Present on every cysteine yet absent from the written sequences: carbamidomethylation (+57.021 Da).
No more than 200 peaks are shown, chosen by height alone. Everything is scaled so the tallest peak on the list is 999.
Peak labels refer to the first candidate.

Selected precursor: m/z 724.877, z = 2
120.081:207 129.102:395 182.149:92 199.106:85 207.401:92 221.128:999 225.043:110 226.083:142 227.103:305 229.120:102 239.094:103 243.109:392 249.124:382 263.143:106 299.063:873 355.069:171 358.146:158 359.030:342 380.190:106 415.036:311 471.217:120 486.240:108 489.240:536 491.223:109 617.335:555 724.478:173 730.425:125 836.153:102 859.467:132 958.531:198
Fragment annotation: 120.081 -> imm. F, 221.128 -> a2, 227.103 -> int(PE), 229.120 -> int(VE), 243.109 -> int(NQ), 249.124 -> b2, 263.143 -> y2, 358.146 -> int(PEM), 486.240 -> int(KPEM), 489.240 -> y4, 491.223 -> b4, 617.335 -> y5, 730.425 -> y6, 859.467 -> y7, 958.531 -> y8
Matches:
1) TFNQVEIKPEMI [99%]
Molecular formula: C65H105N15O20S; Calculated mass: 1447.7381 Da; Share of listed intensity explained: 58%; Bond coverage: 7 of 11; From protein: 40S ribosomal protein S15 (LOC118274406, Q962R4); Residues: 103-114; Peptide ends: one end was not made by the enzyme

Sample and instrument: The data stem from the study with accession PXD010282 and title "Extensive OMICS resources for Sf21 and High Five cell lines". The study's record names Spodoptera frugiperda and Trichoplusia ni. Conditions of this sample: strain: High Five; material: cells; extract: tryptic peptides, high pH reversed-phase prefractionated; method: MaxQuant Andromeda peak list, HCD FTMS. Proteins were cut into peptides with trypsin. Fragment peaks have been charge-reduced to 1+ wherever their charge could be determined.